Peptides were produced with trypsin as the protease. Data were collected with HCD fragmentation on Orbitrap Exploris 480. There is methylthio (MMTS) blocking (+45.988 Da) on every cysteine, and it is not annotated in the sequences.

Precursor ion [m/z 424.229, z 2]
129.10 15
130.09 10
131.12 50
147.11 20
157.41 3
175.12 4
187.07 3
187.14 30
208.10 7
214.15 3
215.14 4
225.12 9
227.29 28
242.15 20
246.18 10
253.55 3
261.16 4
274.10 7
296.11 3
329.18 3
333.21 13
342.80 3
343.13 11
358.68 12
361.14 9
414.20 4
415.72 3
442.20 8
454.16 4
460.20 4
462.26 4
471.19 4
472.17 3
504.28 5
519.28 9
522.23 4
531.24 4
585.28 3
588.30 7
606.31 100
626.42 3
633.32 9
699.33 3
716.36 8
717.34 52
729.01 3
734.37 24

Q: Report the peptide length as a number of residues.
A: 8 residues in total.

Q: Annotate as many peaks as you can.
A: 147.11 -> y1 +K | 246.18 -> y2 +V | 333.21 -> y3 +S | 462.26 -> y4 +E | 519.28 -> y5 +G | 606.31 -> y6 +S | 734.37 -> y7 +Q | 242.15 -> b2 +LQ | 329.18 -> b3 +S | 129.10 -> y1-H2O | 130.09 -> y1-NH3 | 588.30 -> y6-H2O | 716.36 -> y7-H2O | 717.34 -> y7-NH3 | 358.68 -> y7-H2O++ | 225.12 -> b2-NH3 | 214.15 -> a2 | 187.07 -> GE internal | 274.10 -> SGE internal | 361.14 -> SGES internal

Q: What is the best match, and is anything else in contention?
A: LQSGESVK
Confidence: 0.99
Alternative assignments: none close

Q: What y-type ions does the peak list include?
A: y1, y2, y3, y4, y5, y6 and y7.

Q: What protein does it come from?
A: tRNase Z TRZ3, mitochondrial (TRZ3, Q8VYS2), residues 289 to 296; the same sequence is also encoded elsewhere (other genes: 2).

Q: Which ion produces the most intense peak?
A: m/z 606.31 represents y6, namely the last 6 residues (SGESVK), charge 1+.

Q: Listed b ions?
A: b2 and b3.